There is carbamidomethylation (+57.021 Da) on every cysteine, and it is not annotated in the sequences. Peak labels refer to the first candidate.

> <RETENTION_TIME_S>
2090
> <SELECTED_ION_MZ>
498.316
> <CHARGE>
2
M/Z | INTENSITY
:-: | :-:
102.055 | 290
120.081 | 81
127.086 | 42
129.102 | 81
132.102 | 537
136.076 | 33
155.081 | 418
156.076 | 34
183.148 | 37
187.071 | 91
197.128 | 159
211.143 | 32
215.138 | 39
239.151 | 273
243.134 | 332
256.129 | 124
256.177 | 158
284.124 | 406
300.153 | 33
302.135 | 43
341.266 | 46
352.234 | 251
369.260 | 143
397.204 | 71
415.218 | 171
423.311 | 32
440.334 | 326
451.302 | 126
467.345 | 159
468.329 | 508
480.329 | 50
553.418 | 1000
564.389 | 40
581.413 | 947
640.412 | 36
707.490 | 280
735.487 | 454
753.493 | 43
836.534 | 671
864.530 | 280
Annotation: y1 +L = 132.102; y4 +PGE = 415.218; b2 +VR = 256.177; b3 +L = 369.260; b4 +V = 468.329; b5 +L = 581.413; b7 +PG = 735.487; b8 +E = 864.530; y2-H2O = 243.134; y3-H2O = 300.153; y4-H2O = 397.204; b2-NH3 = 239.151; b3-NH3 = 352.234; b4-NH3 = 451.302; b5-NH3 = 564.389; a3 = 341.266; a4 = 440.334; a5 = 553.418; a7 = 707.490; a8 = 836.534; PG-CO internal = 127.086; PG internal = 155.081; LP-CO internal = 183.148; GE internal = 187.071; LP internal = 211.143; PGE internal = 284.124; immonium E = 102.055
Best candidate: VRLVLPGEL
Probability correct: 99%
Monoisotopic mass: 994.6175 Da; Share of listed intensity explained: 90%; Backbone bonds with an ion: 6 of 8; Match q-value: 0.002; Order not fixed by the main ion series: V1-R2, P6-G7

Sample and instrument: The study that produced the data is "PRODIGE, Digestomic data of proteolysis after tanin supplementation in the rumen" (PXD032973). Sample source (organism): Medicago x varia. Peptides analyzed as is, no protease digest.